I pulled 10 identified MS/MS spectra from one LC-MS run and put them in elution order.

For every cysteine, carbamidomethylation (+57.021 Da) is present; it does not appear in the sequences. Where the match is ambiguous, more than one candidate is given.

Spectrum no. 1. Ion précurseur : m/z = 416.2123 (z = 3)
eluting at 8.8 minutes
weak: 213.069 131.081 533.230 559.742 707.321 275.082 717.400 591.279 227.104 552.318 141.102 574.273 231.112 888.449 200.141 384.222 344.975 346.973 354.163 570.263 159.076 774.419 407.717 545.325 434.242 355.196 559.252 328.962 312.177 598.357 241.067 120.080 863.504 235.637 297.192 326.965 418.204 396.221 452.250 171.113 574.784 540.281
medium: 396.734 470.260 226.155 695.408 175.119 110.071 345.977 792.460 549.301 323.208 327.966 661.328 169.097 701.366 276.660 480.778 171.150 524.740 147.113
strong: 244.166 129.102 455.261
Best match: VVCNIKDNER (0.90)
Chemical formula: C50H87N17O18S
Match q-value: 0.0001
From protein: Thioredoxin reductase 1, cytoplasmic (TXNRD1, O62768)
Peak labels: 175.119: y1, 418.204: y3, 533.230: y4, 661.328: y5, 774.419: y6, 888.449: y7, 524.740: y8++, 574.273: y9++, 171.150: a2

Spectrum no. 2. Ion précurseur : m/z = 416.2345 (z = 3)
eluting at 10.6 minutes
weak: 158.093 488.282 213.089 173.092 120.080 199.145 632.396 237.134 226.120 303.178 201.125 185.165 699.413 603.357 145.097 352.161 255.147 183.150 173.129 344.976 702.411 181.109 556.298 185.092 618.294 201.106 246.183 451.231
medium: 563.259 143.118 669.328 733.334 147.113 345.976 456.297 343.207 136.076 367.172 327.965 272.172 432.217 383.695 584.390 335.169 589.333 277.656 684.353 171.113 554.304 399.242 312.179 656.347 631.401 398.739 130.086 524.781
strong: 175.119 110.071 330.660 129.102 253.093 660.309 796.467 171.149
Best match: VVHDPDKLAPR (0.99)
Chemical formula: C55H91N17O16
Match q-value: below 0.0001
From protein: Mitochondrial inner membrane protein OXA1L (OXA1L, Q3SYV3)
Peak labels: 175.119: y1, 272.172: y2, 343.207: y3, 456.297: y4, 584.390: y5, 699.413: y6, 796.467: y7, 398.739: y7++, 524.781: y9++, 199.145: b2, 451.231: b4, 226.120: b4++, 158.093: y1-NH3, 255.147: y2-NH3, 171.149: a2, 352.161: int VHD, 110.071: imm. H

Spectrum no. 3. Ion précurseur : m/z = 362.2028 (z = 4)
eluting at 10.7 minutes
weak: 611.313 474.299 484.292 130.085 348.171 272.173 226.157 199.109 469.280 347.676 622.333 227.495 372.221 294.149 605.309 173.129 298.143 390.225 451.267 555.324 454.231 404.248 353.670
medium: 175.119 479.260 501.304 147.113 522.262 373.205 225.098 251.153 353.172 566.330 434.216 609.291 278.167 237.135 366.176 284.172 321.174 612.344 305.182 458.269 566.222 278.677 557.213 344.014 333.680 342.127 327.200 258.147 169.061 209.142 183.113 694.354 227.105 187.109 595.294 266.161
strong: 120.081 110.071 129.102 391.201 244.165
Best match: AKHEEVLQNLHK (0.90)
Chemical formula: C63H104N20O19
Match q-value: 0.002
From protein: CAP-Gly domain containing linker protein 1 (CLIP1, A0A3Q1MMB2)
Peak labels: 147.113: y1, 284.172: y2, 595.294: b5, 298.143: b5++, 694.354: b6, 347.676: b6++, 129.102: y1-H2O, 130.085: y1-NH3, 266.161: y2-H2O, 622.333: y5-NH3, 183.113: b2-NH3, 110.071: imm. H

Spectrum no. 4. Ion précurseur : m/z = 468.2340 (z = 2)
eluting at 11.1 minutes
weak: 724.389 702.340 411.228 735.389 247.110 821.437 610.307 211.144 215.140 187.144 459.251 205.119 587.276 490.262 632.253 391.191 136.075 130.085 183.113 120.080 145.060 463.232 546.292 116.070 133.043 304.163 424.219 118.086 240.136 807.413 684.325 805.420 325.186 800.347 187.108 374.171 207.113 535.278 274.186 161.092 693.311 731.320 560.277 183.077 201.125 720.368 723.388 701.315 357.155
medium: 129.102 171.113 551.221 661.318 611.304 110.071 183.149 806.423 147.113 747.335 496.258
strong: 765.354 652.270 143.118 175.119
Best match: AVLTCSER (0.99)
Chemical formula: C37H66N12O14S
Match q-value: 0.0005
From protein: Junctional adhesion molecule A (F11R, Q9XT56)
Peak labels: 175.119: y1, 304.163: y2, 391.191: y3, 551.221: y4, 652.270: y5, 765.354: y6, 171.113: b2, 374.171: y3-NH3, 747.335: y6-H2O, 143.118: a2, 187.144: int LT-CO, 215.140: int LT, 133.043: imm. C(cam)

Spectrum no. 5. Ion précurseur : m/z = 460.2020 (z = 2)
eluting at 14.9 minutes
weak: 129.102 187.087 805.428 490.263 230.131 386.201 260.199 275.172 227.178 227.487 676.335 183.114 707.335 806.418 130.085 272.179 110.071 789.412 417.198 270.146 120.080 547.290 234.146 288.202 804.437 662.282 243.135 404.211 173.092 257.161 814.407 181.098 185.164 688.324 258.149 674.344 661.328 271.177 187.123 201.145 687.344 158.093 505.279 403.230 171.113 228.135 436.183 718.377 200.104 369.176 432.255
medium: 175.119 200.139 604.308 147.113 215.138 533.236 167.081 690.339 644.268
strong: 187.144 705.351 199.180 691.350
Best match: AWEPCEK (0.90)
Chemical formula: C40H58N10O13S
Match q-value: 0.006
From protein: Deoxyribonuclease-2-alpha (DNASE2, P56541)
Peak labels: 147.113: y1, 436.183: y3, 533.236: y4, 662.282: y5, 129.102: y1-H2O, 130.085: y1-NH3, 258.149: y2-H2O, 644.268: y5-H2O, 230.131: a2

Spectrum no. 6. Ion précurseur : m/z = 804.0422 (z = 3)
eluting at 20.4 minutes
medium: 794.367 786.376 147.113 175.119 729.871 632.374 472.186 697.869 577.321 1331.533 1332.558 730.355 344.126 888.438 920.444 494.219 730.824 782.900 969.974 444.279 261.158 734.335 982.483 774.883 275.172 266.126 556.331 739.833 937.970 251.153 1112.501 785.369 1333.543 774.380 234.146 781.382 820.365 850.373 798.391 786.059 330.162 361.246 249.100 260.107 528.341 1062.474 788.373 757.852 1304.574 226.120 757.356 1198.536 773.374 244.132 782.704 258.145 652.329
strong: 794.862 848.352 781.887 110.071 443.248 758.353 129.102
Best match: [Gln->pyro-Glu]-QTMQVDEHPRPQTTM[Oxidation]EQLNK (0.90)
Chemical formula: C99H160N30O36S2
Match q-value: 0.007
From protein: 3-ketoacyl-CoA thiolase, mitochondrial (ACAA2, Q3T0R7)
Peak labels: 147.113: y1, 261.158: y2, 729.871: y12++, 798.391: y13++, 920.444: y15++, 969.974: y16++, 344.126: b3, 472.186: b4, 129.102: y1-H2O, 244.132: y2-NH3, 697.869: y12-CH4SO++, 888.438: y15-CH4SO++, 937.970: y16-CH4SO++, 757.356: b13-H2O++, 757.852: b13-NH3++, 782.704: p-CH4SO+++, 110.071: imm. H

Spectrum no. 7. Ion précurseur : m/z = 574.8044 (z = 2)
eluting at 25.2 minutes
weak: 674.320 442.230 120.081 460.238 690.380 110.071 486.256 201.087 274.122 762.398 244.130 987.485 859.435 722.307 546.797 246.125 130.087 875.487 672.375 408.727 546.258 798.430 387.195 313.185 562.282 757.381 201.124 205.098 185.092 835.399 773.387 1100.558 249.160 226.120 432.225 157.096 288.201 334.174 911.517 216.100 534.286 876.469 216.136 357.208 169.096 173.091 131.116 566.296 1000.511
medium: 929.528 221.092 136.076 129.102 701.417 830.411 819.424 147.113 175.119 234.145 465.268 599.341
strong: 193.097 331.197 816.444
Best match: LCIEVTAQSK (0.90)
Chemical formula: C48H85N13O17S
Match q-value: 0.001
From protein: ATP-binding cassette sub-family E member 1 (ABCE1, A4IFE6)
Peak labels: 147.113: y1, 234.145: y2, 534.286: y5, 762.398: y7, 875.487: y8, 274.122: b2, 129.102: y1-H2O, 130.087: y1-NH3, 216.136: y2-H2O, 246.125: a2
Apparently also in the isolation window: GYLDKLEPSK/2 at m/z 575.31, with 221.092: b2, 331.197: y3, 334.174: b3, 460.238: y4, 690.380: b6, 701.417: y6, 816.444: y7, 819.424: b7, 929.528: y8

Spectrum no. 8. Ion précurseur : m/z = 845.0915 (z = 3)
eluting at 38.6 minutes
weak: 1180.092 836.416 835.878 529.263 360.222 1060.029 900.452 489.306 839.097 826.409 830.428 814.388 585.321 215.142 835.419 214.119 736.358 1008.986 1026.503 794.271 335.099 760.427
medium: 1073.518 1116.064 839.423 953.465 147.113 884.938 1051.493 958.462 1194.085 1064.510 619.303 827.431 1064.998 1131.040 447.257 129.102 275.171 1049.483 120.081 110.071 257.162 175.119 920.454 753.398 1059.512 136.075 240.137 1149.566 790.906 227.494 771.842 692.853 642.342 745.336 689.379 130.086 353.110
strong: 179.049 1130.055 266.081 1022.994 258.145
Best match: AAALRPEEDGAFRPSEAFETLQK (0.90)
Chemical formula: C111H173N31O37
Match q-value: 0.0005
From protein: Cytoskeleton associated protein 4 (CKAP4, F1ME65)
Peak labels: 147.113: y1, 275.171: y2, 489.306: y4, 1149.566: y10, 790.906: y14++, 214.119: b3, 953.465: b9, 692.853: b13++, 884.938: b17++, 958.462: b18++, 1022.994: b19++, 1073.518: b20++, 1130.055: b21++, 1194.085: b22++, 129.102: y1-H2O, 130.086: y1-NH3, 257.162: y2-H2O, 258.145: y2-NH3, 753.398: y13-H2O++, 1064.510: b11-NH3, 1064.998: b20-NH3++, 839.097: p-H2O+++, 839.423: p-NH3+++, 120.081: imm. F

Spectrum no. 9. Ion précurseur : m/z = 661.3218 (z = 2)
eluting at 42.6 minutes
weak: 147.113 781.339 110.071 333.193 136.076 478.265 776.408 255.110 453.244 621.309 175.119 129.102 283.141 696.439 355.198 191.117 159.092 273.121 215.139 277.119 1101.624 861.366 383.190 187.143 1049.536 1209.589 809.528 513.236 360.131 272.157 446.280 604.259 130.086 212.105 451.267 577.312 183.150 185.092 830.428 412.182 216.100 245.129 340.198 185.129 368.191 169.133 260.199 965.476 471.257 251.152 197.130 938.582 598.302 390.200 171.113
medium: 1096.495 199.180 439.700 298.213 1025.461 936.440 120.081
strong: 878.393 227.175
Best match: GGGTLCAQMLWK (0.90)
Chemical formula: C57H92N16O16S2
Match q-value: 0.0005
From protein: Deoxyribonuclease-2-alpha (DNASE2, P56541)
Peak labels: 147.113: y1, 333.193: y2, 446.280: y3, 577.312: y4, 776.408: y6, 936.440: y7, 1049.536: y8, 273.121: b4, 129.102: y1-H2O, 130.086: y1-NH3, 255.110: b4-H2O, 368.191: b5-H2O, 159.092: imm. W

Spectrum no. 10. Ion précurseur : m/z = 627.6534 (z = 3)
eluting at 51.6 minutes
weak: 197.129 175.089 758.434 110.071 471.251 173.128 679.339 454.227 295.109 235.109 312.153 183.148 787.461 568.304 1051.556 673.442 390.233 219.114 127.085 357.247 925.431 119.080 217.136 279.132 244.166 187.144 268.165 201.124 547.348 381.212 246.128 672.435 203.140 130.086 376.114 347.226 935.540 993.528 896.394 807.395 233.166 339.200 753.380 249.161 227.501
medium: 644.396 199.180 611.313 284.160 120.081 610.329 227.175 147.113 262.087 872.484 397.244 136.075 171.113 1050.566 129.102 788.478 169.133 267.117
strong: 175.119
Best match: ILYMMDEINNPSLTVK (0.99)
Chemical formula: C83H137N19O26S2
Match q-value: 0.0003
Peak labels: 147.113: y1, 347.226: y3, 547.348: y5, 644.396: y6, 758.434: y7, 872.484: y8, 227.175: b2, 390.233: b3, 896.394: b7, 129.102: y1-H2O, 130.086: y1-NH3, 199.180: a2, 136.075: imm. Y

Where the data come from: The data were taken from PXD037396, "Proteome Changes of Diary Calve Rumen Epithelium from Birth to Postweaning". Sample: Bos taurus. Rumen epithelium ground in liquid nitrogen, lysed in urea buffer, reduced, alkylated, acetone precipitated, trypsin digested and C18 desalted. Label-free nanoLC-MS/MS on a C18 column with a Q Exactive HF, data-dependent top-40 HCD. Sample conditions: strain: Holstein; material: rumen epithelium. The peptides result from digestion with trypsin. Instrument used: Q Exactive HF. Fragmentation used: HCD.